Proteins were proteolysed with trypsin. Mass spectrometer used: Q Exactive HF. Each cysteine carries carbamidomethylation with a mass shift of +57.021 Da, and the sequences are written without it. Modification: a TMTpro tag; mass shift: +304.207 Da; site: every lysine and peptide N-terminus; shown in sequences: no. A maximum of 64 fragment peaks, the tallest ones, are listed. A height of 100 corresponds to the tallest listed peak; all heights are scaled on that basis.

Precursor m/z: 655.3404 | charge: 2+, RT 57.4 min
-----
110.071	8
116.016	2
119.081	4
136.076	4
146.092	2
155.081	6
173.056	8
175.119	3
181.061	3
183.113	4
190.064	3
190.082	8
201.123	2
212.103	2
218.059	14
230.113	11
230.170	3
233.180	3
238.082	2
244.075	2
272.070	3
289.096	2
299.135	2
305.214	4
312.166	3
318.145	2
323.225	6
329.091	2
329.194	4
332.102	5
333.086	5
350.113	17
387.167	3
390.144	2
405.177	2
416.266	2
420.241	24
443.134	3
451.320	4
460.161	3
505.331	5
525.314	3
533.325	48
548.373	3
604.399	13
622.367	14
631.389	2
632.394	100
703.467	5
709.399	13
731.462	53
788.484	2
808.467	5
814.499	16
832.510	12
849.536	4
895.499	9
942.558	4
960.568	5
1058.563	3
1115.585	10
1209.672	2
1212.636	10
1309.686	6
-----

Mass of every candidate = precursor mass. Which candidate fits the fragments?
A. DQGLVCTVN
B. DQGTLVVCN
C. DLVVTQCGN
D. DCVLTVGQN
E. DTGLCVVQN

Candidate C, DLVVTQCGN. Matched fragment ions of the b and y series: 1 for A, 1 for B, 8 for C, 2 for D and 1 for E.

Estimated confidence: 99%
What each peak is: 173.06: y2-NH3+ | 183.11: VT-H2O internal | 190.06: CG-CO internal | 190.08: y2+ | 201.12: VT internal | 212.10: TQ-H2O internal | 218.06: CG internal | 230.11: TQ internal | 289.10: QC internal | 305.21: tag ion | 332.10: y3-H2O+ | 333.09: y3-NH3+ | 350.11: y3+ | 390.14: TQC internal | 420.24: b1+ | 460.16: y4-H2O+ | 505.33: a2+ | 533.33: b2+ | 604.40: a3+ | 632.39: b3+ | 703.47: a4+ | 731.46: b4+ | 814.50: b5-H2O+ | 832.51: b5+ | 942.56: b6-H2O+ | 960.57: b6+